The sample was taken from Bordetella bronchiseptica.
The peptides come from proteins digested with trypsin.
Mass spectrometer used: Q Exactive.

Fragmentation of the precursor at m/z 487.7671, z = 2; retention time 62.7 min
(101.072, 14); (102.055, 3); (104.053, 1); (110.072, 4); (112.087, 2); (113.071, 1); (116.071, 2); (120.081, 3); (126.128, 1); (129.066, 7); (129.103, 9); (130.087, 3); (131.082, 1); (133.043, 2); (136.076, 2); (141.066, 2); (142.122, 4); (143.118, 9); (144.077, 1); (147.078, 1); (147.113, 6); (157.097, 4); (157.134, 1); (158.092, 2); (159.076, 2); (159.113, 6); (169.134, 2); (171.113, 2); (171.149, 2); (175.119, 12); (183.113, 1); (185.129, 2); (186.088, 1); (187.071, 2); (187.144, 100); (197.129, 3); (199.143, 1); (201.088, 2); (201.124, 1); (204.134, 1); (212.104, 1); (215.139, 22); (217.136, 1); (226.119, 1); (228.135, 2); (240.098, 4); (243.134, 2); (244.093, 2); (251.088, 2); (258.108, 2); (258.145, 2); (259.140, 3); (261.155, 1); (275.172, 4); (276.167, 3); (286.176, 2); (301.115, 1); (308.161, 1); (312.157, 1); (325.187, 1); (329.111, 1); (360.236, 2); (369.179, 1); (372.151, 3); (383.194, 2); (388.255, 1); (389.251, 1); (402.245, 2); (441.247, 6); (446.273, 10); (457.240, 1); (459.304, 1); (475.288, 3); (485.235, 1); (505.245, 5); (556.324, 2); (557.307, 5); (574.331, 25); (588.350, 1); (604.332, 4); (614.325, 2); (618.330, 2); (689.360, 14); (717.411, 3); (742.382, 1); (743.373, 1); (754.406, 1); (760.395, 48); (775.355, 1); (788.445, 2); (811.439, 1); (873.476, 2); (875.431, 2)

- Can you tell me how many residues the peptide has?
  9 amino acid residues.

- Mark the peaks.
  {"y1+": 175.119, "y2+": 276.167, "y3+": 389.251, "y4+": 446.273, "y5+": 574.331, "y6+": 689.360, "y7+": 760.395, "y8+": 873.476, "b2+": 215.139, "b3+": 286.176, "y1-NH3+": 158.092, "y2-NH3+": 259.140, "y5-H2O+": 556.324, "y5-NH3+": 557.307, "y7-H2O+": 742.382, "y7-NH3+": 743.373, "b2-H2O+": 197.129, "b4-H2O+": 383.194, "a2+": 187.144, "int. GI-CO": 143.118, "int. LA-CO": 157.134, "int. AD-CO": 159.076, "int. GI": 171.113, "int. LA": 185.129, "int. QG": 186.088, "int. AD": 187.071, "int. DQ": 244.093, "int. DQG": 301.115, "int. ADQG": 372.151, "immonium Q": 101.072, "immonium R-NH3": 112.087}

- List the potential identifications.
  TLADQGITR, probability 0.99